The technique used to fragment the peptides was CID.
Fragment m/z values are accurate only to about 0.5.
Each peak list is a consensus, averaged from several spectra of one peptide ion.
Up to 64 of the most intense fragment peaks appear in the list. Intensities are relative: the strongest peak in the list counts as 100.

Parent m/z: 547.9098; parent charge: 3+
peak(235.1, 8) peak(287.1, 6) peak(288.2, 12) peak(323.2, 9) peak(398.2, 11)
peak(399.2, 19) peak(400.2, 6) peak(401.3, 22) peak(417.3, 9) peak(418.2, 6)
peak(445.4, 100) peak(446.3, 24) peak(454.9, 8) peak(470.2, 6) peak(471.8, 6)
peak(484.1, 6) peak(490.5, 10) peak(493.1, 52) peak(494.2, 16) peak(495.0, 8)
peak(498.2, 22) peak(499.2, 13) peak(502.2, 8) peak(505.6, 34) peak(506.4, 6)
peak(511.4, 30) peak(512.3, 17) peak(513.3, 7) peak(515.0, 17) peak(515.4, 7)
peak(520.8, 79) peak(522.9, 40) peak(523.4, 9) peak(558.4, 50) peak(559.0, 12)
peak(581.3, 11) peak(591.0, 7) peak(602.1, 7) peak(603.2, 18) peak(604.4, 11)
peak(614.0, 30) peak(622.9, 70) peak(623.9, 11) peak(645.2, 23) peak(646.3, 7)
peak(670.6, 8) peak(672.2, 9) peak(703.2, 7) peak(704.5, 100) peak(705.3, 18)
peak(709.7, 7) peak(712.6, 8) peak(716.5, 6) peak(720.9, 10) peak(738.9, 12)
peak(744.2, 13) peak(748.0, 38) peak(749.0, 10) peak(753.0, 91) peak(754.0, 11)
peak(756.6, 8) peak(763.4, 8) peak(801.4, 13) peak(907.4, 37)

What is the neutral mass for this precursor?
Subtract 1.00728 from the m/z and multiply the result by 3: 1640.708 Da.

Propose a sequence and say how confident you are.
M(ox)SYEAGWGVM(ox)VSHR
P(correct): 0.99
Competing matches: n/a

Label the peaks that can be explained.
704.5 = y12(2+), 622.9 = y11(2+), 558.4 = y10(2+), 522.9 = y9(2+), 748.0 = y13(2+), 645.2 = y5, 401.3 = y7(2+), 498.2 = y4, 399.2 = y3, 744.2 = y6, 801.4 = y7, 398.2 = b3, 323.2 = y5(2+), 235.1 = b2, 646.3 = y5 M+1, 400.2 = y3 M+1

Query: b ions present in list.
b2 and b3.

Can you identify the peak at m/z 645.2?
Ion y5 is the peak at m/z 645.2: the last 5 residues (MVSHR), charge 1+.

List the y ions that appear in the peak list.
y3, y4, y5, y6, y7, y9, y10, y11, y12 and y13.

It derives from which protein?
Enolase 1-1 (eno101, P40370), residues 361 to 374.